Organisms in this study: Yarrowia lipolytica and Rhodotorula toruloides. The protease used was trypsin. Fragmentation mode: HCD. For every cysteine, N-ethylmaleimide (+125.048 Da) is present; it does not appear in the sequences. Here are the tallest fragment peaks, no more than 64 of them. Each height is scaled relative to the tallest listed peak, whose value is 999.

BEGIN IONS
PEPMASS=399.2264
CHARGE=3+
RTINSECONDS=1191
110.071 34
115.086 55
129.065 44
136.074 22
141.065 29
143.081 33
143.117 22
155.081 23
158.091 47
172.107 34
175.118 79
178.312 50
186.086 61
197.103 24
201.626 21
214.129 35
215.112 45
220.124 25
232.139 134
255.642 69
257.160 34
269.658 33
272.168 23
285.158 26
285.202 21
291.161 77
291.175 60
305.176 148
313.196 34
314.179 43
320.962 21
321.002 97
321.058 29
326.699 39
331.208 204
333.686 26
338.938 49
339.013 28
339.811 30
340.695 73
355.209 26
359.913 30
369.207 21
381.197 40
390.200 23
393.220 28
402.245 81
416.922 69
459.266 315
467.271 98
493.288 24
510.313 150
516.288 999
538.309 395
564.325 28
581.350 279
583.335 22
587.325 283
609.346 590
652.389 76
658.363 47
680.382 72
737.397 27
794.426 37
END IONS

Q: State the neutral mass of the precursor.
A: Computed: 1194.657 Da. Method: (m/z − 1.00728) × 3.

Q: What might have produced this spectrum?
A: GRVPGAAAGGAVGR 0.99

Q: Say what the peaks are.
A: int. AA-28 (115.086) | int. GA (129.065) | int. AA (143.081) | int. PG (155.081) | y1-17 (158.091) | y1 (175.118) | int. AGG (186.086) | b2-17 (197.103) | y4^2 (201.626) | b2 (214.129) | y2-17 (215.112) | y2 (232.139) | b6^2 (269.658) | a3 (285.202) | b7^2 (305.176) | b3 (313.196) | y3-17 (314.179) | y3 (331.208) | b8^2 (340.695) | b9^2 (369.207) | precursor-18^3 (393.220) | y4 (402.245) | y5 (459.266) | b5 (467.271) | a6 (510.313) | y6 (516.288) | b6 (538.309) | a7 (581.350) | y7 (587.325) | b7 (609.346) | a8 (652.389) | y8 (658.363) | b8 (680.382) | b9 (737.397) | b10 (794.426)

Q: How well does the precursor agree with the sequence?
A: Against the calculated m/z of 399.2267, the error is -0.7 ppm.

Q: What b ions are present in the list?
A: b2, b3, b5, b6, b7, b8, b9 and b10.

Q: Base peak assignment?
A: m/z 516.288: y6, the last 6 residues (GGAVGR), charge 1+.